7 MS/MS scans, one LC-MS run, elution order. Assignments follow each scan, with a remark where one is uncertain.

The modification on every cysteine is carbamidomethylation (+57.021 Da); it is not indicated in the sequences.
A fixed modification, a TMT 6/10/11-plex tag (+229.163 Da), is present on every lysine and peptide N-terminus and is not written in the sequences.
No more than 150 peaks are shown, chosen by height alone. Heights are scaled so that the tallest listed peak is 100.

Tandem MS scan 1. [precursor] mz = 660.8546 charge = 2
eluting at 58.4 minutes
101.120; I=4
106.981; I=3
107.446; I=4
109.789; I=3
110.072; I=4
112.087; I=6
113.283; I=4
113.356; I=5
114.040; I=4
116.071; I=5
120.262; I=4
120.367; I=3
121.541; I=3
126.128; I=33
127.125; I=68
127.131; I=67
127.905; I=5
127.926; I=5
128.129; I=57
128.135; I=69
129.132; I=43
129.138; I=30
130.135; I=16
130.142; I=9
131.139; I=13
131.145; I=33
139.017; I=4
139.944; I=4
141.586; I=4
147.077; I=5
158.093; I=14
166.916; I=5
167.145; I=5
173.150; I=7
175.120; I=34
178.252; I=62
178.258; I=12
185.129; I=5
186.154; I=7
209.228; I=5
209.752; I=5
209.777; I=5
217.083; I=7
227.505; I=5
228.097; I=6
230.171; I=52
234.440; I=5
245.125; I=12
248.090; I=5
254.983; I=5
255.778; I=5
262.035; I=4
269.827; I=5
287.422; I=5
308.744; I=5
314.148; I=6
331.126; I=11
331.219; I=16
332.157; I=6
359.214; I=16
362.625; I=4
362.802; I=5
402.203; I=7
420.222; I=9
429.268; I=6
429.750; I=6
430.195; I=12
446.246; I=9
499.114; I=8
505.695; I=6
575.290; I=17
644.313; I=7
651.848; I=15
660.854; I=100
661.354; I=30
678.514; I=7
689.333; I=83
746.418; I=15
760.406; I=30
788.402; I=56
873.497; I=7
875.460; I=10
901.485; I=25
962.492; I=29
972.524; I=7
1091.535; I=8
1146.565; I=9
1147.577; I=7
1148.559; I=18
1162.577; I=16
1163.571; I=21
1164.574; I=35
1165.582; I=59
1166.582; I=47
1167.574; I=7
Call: ESENVLASSR
Estimated confidence: confident, 99%
Intensity explained: 67%
Bond coverage: 8 of 9
Order not shown by the fragments: none
Assignments: imm. R-NH3 (112.09), tag reporter (126.13), tag reporter (127.13), tag reporter (127.13), tag reporter (128.13), tag reporter (128.14), tag reporter (129.13), tag reporter (129.14), tag reporter (130.14), tag reporter (130.14), tag reporter (131.14), tag reporter (131.15), y1-NH3 (158.09), y1 (175.12), internal LA (185.13), internal SE (217.08), cleaved tag (230.17), y2-NH3 (245.13), internal SEN (331.13), a1 (331.22), y3-NH3 (332.16), b1 (359.21), y4 (420.22), internal SENV (430.20), b2 (446.25), b3 (575.29), parent-H2O++ (651.85), parent++ (660.85), parent++ iso1 (661.35), b4 (689.33), y7 (746.42), a5 (760.41), b5 (788.40), y8 (875.46), b6 (901.49), y9 (962.49), b7 (972.52)

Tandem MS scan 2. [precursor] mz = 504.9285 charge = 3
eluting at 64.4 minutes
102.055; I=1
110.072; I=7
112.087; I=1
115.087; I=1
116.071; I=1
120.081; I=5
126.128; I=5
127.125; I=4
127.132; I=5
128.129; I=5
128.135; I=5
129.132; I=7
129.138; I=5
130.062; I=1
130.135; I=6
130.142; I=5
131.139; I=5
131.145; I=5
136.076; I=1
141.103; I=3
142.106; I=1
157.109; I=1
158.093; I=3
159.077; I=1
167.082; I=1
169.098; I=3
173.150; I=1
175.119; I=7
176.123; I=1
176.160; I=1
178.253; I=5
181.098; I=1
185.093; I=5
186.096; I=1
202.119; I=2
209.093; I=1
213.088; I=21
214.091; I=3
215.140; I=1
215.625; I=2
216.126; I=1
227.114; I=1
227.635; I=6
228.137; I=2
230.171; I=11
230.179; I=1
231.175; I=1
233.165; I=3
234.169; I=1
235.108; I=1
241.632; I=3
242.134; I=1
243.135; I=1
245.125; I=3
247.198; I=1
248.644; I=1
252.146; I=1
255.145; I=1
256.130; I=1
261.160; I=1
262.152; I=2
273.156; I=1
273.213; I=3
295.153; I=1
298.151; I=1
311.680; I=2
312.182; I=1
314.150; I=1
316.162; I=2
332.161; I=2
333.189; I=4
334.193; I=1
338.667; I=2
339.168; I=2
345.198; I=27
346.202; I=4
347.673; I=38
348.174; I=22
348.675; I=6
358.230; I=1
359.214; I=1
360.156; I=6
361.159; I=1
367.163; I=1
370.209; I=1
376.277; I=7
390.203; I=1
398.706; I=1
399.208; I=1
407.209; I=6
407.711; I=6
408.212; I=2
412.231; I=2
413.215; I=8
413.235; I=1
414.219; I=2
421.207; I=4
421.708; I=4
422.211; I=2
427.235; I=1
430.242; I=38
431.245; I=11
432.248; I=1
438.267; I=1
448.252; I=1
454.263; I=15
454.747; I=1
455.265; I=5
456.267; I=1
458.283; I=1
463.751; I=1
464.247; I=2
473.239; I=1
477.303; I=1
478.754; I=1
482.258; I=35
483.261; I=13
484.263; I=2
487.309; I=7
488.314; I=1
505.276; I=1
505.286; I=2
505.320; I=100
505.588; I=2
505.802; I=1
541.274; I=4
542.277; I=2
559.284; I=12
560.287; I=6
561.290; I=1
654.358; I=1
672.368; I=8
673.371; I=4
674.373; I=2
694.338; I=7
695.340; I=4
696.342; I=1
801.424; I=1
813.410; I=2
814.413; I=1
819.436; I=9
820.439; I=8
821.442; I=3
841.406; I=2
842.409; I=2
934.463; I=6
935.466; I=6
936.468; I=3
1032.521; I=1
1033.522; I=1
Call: DHPDFIQ[+0.9840]PASR
Estimated confidence: confident, 99%
Intensity explained: 72%
Bond coverage: 10 of 10
Order not shown by the fragments: none
Assignments: imm. H (110.07), imm. R-NH3 (112.09), imm. F (120.08), tag reporter (126.13), tag reporter (127.13), tag reporter (127.13), tag reporter (128.13), tag reporter (128.14), tag reporter (129.13), tag reporter (129.14), tag reporter (130.14), tag reporter (130.14), tag reporter (131.14), tag reporter (131.15), internal PA-CO (141.10), internal PA-CO iso1 (142.11), y1-H2O (157.11), y1-NH3 (158.09), internal AS (159.08), internal PA (169.10), y1 (175.12), y1 iso1 (176.12), internal PD-CO (185.09), internal PD-CO iso1 (186.10), internal PD (213.09), internal PD iso1 (214.09), internal IQ[+0.9840]-CO (215.14), y4++ (215.63), cleaved tag (230.17), cleaved tag iso1 (231.18), internal FI-CO (233.17), internal FI-CO iso1 (234.17), b2++ (241.63), b2++ iso1 (242.13), internal IQ[+0.9840] (243.14), y2-NH3 (245.13), internal PAS (256.13), internal FI (261.16), y2 (262.15), y3-NH3 (316.16), y3 (333.19), y3 iso1 (334.19), b4-H2O++ (338.67), b1 (345.20), b1 iso1 (346.20), b4++ (347.67), b4++ iso1 (348.17), b4++ iso2 (348.68), internal PDF (360.16), internal PDF iso1 (361.16), internal FIQ[+0.9840] (390.20), y4-H2O (412.23), y4-NH3 (413.22), y4-H2O iso1 (413.24), y4-NH3 iso1 (414.22), b5++ (421.21), b5++ iso1 (421.71), b5++ iso2 (422.21), y4 (430.24), y4 iso1 (431.25), y4 iso2 (432.25), a2 (454.26), a2 iso1 (455.27), a2 iso2 (456.27), b2-H2O (464.25), internal PDFI (473.24), b2 (482.26), b2 iso1 (483.26), b2 iso2 (484.26), y5-H2O (541.27), y5-H2O iso1 (542.28), y5 (559.28), y5 iso1 (560.29), y5 iso2 (561.29), y6-H2O (654.36), y6 (672.37), y6 iso1 (673.37), y6 iso2 (674.37), b4 (694.34), b4 iso1 (695.34), b4 iso2 (696.34), y7-H2O (801.42), a5 (813.41), a5 iso1 (814.41), y7 (819.44), y7 iso1 (820.44), y7 iso2 (821.44), b5 (841.41), b5 iso1 (842.41), y8 (934.46), y8 iso1 (935.47), y8 iso2 (936.47)

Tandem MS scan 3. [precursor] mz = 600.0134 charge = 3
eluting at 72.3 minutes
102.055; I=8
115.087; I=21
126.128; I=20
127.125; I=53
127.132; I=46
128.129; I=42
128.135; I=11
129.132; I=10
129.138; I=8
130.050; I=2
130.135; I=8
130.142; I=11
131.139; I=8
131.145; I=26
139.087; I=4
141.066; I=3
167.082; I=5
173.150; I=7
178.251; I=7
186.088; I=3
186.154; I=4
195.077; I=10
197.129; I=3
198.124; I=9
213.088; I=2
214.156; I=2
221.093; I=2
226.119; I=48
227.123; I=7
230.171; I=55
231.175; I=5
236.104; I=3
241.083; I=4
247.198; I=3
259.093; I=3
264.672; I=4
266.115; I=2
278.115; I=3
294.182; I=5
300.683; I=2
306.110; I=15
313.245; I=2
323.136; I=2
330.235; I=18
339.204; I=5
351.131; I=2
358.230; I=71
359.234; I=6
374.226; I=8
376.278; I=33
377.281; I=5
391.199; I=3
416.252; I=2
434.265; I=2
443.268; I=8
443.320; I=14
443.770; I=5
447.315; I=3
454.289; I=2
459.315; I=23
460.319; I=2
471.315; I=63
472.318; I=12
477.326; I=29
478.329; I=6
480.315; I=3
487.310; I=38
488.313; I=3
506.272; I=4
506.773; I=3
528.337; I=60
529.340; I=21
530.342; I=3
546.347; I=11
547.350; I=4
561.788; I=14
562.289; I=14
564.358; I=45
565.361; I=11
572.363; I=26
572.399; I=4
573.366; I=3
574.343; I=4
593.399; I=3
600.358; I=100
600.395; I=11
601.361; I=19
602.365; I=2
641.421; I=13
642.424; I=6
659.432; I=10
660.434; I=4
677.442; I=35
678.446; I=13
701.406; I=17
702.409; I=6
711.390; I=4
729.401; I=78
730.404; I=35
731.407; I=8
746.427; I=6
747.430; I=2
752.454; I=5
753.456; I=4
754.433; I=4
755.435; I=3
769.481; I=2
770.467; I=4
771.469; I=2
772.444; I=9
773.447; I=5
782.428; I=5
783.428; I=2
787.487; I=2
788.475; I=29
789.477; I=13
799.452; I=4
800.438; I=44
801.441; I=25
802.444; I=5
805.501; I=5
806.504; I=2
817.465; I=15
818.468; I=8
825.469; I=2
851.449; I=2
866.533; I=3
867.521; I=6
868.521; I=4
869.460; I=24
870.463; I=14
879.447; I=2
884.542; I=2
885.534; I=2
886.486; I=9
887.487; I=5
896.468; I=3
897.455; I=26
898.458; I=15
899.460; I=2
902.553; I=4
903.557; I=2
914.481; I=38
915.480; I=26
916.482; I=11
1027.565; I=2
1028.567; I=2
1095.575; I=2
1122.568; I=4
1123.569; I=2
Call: unassigned

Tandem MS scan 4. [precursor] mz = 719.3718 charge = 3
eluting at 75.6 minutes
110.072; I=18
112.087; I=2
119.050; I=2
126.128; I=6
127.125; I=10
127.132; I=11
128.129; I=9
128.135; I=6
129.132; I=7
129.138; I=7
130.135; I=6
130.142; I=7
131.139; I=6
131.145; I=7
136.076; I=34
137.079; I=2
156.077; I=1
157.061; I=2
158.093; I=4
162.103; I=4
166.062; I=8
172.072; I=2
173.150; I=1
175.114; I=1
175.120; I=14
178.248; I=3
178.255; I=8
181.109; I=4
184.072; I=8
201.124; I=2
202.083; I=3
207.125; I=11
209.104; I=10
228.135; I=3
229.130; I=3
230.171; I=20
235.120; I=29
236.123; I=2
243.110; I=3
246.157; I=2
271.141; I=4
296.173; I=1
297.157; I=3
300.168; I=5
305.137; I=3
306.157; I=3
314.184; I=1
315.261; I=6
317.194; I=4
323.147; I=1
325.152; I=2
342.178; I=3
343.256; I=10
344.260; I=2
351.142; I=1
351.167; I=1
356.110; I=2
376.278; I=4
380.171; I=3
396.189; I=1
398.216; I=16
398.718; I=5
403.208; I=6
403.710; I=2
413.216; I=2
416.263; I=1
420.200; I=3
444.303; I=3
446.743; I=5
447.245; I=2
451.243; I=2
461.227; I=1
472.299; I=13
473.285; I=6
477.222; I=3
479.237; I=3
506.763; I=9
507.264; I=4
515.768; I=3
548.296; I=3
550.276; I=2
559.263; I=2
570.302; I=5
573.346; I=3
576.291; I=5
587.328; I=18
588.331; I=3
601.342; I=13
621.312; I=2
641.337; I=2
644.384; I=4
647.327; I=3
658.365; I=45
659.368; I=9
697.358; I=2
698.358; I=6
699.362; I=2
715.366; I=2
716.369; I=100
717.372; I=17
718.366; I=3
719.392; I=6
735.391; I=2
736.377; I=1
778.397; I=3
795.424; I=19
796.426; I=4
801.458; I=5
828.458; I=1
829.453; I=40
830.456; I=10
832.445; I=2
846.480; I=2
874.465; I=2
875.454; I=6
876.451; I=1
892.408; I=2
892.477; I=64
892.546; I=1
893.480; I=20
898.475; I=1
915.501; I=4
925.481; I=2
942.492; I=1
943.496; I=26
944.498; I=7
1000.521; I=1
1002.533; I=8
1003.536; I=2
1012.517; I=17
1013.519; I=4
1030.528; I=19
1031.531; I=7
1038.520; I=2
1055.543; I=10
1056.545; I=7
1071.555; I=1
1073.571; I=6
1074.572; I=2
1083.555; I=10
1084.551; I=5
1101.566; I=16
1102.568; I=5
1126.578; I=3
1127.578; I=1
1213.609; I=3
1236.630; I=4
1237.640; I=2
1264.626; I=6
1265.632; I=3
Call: IEEDLNSAYPHANGVAAR
Estimated confidence: confident, 99%
Intensity explained: 87%
Bond coverage: 17 of 17
Order not shown by the fragments: none
Assignments: imm. H (110.07), imm. R-NH3 (112.09), tag reporter (126.13), tag reporter (127.13), tag reporter (127.13), tag reporter (128.13), tag reporter (128.14), tag reporter (129.13), tag reporter (129.14), tag reporter (130.14), tag reporter (130.14), tag reporter (131.14), tag reporter (131.15), imm. Y (136.08), imm. Y iso1 (137.08), y1-NH3 (158.09), internal NG (172.07), y1 (175.12), internal HA-CO (181.11), internal NS-H2O (184.07), internal NS (202.08), internal PH-CO (207.13), internal HA (209.10), internal LN (228.14), y2-NH3 (229.13), cleaved tag (230.17), internal PH (235.12), internal PH iso1 (236.12), internal ANG (243.11), y2 (246.16), internal NGV (271.14), y3-NH3 (300.17), internal PHA (306.16), a1 (315.26), y3 (317.19), internal HAN (323.15), internal ANGV (342.18), b1 (343.26), b1 iso1 (344.26), internal HANG (380.17), y8++ (398.22), y8++ iso1 (398.72), y4 (416.26), internal PHAN (420.20), a2 (444.30), y9++ (446.74), y9++ iso1 (447.25), b2 (472.30), y5 (473.29), internal PHANG (477.22), y6-NH3 (570.30), a3 (573.35), internal PHANGV (576.29), y6 (587.33), y6 iso1 (588.33), b3 (601.34), y7-NH3 (641.34), y7 (658.37), y7 iso1 (659.37), b4-H2O (698.36), b4-H2O iso1 (699.36), b4 (716.37), b4 iso1 (717.37), y8 (795.42), y8 iso1 (796.43), a5 (801.46), b5 (829.45), b5 iso1 (830.46), y9-NH3 (875.45), y9-NH3 iso1 (876.45), y9 (892.48), y9 iso1 (893.48), a6 (915.50), b6-H2O (925.48), b6 (943.50), b6 iso1 (944.50), a7 (1002.53), a7 iso1 (1003.54), b7-H2O (1012.52), b7-H2O iso1 (1013.52), b7 (1030.53), b7 iso1 (1031.53), y10-NH3 (1038.52), y10 (1055.54), y10 iso1 (1056.55), a8 (1073.57), a8 iso1 (1074.57), b8-H2O (1083.56), b8-H2O iso1 (1084.55), b8 (1101.57), b8 iso1 (1102.57), y11 (1126.58), y11 iso1 (1127.58), y12 (1213.61), a9 (1236.63), a9 iso1 (1237.64), b9 (1264.63), b9 iso1 (1265.63)

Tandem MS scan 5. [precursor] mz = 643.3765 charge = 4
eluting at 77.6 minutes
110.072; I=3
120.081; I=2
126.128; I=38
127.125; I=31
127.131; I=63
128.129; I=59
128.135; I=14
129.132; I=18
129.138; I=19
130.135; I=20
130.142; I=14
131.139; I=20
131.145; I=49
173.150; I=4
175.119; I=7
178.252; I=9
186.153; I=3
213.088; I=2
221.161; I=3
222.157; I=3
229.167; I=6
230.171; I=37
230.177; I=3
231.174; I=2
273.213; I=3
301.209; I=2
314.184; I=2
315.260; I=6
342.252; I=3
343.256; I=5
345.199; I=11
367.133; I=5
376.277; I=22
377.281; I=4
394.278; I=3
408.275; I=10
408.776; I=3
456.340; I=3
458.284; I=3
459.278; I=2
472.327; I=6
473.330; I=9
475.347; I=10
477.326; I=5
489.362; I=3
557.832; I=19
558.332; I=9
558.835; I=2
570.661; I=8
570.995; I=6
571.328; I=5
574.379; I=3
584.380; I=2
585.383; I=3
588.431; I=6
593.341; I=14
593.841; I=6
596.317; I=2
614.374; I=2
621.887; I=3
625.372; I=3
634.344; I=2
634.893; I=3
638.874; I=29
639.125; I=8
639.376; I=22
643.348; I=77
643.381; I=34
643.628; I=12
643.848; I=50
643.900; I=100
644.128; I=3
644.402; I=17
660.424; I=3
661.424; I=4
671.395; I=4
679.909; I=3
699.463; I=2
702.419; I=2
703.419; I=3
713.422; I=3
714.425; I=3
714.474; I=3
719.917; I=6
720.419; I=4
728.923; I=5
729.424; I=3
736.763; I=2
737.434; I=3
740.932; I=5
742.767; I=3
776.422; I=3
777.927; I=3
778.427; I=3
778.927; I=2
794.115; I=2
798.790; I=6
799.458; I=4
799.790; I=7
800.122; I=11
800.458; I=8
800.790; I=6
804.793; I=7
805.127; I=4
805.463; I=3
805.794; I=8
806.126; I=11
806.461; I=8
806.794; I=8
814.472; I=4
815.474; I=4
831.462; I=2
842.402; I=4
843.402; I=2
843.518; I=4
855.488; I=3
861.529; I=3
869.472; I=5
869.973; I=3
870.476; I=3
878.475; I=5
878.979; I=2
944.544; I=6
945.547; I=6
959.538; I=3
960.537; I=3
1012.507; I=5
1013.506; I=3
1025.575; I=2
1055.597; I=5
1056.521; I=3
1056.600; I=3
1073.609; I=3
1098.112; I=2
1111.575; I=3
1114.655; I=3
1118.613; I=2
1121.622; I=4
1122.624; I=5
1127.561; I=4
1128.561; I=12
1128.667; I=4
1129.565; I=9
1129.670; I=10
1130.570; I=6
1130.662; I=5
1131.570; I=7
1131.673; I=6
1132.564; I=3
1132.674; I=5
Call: no peptide assigned

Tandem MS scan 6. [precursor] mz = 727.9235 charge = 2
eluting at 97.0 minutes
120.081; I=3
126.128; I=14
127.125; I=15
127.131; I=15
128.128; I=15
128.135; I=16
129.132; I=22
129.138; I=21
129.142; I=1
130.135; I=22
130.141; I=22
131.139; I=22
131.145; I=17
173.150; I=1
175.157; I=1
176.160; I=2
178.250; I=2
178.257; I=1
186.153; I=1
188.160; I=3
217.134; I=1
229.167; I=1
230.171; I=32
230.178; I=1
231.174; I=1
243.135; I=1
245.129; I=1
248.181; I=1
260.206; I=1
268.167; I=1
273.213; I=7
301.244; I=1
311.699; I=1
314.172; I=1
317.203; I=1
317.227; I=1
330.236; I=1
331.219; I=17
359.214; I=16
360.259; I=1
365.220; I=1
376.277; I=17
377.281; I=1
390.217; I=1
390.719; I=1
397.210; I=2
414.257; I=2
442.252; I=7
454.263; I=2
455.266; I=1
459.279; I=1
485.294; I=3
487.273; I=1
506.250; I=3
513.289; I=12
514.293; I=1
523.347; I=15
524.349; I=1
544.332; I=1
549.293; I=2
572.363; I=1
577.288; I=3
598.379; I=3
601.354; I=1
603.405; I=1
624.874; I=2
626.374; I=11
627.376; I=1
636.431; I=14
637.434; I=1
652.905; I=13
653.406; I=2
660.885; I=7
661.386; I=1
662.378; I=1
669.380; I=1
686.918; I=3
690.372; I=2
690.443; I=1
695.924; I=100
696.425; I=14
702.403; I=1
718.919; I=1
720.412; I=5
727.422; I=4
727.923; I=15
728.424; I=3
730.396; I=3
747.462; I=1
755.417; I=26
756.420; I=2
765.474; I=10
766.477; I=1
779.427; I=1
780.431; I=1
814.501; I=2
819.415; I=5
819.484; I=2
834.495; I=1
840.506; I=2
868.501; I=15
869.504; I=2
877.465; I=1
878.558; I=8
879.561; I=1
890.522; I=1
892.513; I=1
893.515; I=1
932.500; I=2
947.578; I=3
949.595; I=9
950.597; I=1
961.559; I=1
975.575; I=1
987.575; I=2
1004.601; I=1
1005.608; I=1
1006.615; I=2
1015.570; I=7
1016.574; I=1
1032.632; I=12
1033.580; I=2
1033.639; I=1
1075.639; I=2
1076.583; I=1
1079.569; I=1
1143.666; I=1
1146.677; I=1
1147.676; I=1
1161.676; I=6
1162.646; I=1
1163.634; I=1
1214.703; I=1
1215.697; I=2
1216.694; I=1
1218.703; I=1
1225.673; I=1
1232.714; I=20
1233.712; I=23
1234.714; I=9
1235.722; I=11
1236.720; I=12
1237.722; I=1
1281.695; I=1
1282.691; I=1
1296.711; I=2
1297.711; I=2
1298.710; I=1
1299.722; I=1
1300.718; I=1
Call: EM[+15.9949]ALELFK
Estimated confidence: confident, 99%
Intensity explained: 73%
Bond coverage: 7 of 7
Order not shown by the fragments: none
Assignments: imm. F (120.08), tag reporter (126.13), tag reporter (127.13), tag reporter (127.13), tag reporter (128.13), tag reporter (128.14), tag reporter (129.13), tag reporter (129.14), tag reporter (129.14), tag reporter (130.14), tag reporter (130.14), tag reporter (131.14), tag reporter (131.15), cleaved tag (230.17), cleaved tag iso1 (231.17), internal ALE (314.17), a1 (331.22), b1 (359.21), y1 (376.28), y1 iso1 (377.28), b2-CH4SO (442.25), b2 (506.25), b3-CH4SO (513.29), b3-CH4SO iso1 (514.29), y2 (523.35), y2 iso1 (524.35), a3 (549.29), b3 (577.29), b4-CH4SO (626.37), b4-CH4SO iso1 (627.38), y3 (636.43), y3 iso1 (637.43), a4 (662.38), b4 (690.37), parent-CH4SO++ (695.92), parent-CH4SO++ iso1 (696.43), parent-H2O++ (718.92), parent++ (727.92), parent++ iso1 (728.42), y4-H2O (747.46), b5-CH4SO (755.42), b5-CH4SO iso1 (756.42), y4 (765.47), y4 iso1 (766.48), b5 (819.42), b6-CH4SO (868.50), b6-CH4SO iso1 (869.50), y5 (878.56), y5 iso1 (879.56), b6 (932.50), y6 (949.60), y6 iso1 (950.60), b7-CH4SO (1015.57), b7-CH4SO iso1 (1016.57), y7-CH4SO (1032.63), y7-CH4SO iso1 (1033.64), b7 (1079.57)

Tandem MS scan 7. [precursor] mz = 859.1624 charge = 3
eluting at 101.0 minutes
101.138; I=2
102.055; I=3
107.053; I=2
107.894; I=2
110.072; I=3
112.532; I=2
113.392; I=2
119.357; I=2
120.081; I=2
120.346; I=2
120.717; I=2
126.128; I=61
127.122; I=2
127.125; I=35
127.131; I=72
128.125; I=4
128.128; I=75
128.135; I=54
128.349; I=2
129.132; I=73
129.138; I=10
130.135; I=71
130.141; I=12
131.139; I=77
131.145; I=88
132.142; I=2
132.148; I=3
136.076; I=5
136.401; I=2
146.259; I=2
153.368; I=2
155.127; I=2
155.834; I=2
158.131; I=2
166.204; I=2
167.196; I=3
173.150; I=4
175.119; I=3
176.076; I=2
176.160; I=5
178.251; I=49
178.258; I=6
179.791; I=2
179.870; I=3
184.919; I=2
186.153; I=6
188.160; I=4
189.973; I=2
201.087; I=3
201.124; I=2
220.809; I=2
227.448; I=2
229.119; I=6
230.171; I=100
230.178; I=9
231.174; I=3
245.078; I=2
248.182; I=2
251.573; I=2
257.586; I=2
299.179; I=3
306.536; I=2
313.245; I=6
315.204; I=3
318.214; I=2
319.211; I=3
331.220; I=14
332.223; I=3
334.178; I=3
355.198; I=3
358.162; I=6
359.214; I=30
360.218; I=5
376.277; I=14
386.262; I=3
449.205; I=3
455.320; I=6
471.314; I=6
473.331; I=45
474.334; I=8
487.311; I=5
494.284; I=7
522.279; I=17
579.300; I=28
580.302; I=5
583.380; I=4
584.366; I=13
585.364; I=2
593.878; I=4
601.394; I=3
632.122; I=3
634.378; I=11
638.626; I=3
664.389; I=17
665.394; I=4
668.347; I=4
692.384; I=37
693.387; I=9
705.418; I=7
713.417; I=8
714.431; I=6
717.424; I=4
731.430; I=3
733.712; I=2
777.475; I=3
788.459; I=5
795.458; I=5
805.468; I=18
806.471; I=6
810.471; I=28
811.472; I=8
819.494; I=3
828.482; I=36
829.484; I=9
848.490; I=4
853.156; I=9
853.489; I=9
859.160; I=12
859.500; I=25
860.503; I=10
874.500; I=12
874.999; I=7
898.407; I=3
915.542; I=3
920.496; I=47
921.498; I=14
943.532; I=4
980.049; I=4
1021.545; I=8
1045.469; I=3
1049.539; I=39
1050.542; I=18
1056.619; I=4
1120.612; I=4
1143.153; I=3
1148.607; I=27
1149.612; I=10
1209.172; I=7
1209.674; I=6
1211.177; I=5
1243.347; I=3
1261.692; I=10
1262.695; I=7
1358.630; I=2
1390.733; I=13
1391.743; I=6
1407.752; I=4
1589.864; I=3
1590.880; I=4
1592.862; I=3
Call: EYGLIDEVLEKP[+15.9949]NQPK
Estimated confidence: tentative, 50%
Assignments: imm. E (102.06), tag reporter (126.13), tag reporter (127.12), tag reporter (127.13), tag reporter (127.13), tag reporter (128.13), tag reporter (128.13), tag reporter (128.14), tag reporter (129.13), tag reporter (129.14), tag reporter (130.14), tag reporter (130.14), tag reporter (131.14), tag reporter (131.15), tag reporter iso1 (132.14), tag reporter iso1 (132.15), imm. Y (136.08), internal ID-CO (201.12), internal ID (229.12), cleaved tag (230.17), cleaved tag iso1 (231.17), internal DE (245.08), a1 (331.22), a1 iso1 (332.22), internal YGL (334.18), internal IDE (358.16), b1 (359.21), b1 iso1 (360.22), y1 (376.28), y2-H2O (455.32), internal KP[+15.9949] (471.31), y2 (473.33), y2 iso1 (474.33), internal EK (487.31), a2 (494.28), b2 (522.28), b3 (579.30), b3 iso1 (580.30), y3-H2O (583.38), y3-NH3 (584.37), y3-NH3 iso1 (585.36), y3 (601.39), a4 (664.39), a4 iso1 (665.39), b4 (692.38), b4 iso1 (693.39), internal KP[+15.9949]NQ (713.42), y8++ (714.43), a5 (777.48), b5 (805.47), b5 iso1 (806.47), y10-H2O++ (819.49), y5 (828.48), y5 iso1 (829.48), parent-H2O+++ (853.16), parent-H2O+++ iso1 (853.49), parent+++ (859.16), parent+++ iso1 (859.50), b11++ (874.50), b11++ iso1 (875.00), b6 (920.50), b6 iso1 (921.50), a7 (1021.55), b7 (1049.54), b7 iso1 (1050.54), a8 (1120.61), b8 (1148.61), b8 iso1 (1149.61), b9 (1261.69), b9 iso1 (1262.70), b10 (1390.73), b10 iso1 (1391.74)

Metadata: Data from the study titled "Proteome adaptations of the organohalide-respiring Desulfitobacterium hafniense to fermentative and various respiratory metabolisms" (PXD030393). Sample source (organism): Desulfitobacterium hafniense DCB-2. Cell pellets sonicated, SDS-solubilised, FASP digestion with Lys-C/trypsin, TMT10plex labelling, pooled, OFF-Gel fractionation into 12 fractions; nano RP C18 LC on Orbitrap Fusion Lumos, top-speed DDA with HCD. Recorded for this sample: strain: DCB-2; material: cells; extract: OFF-Gel peptide fraction; fraction: 02. Enzyme used for proteolysis: trypsin. Fragment spectra were generated by HCD and measured on Orbitrap Fusion Lumos.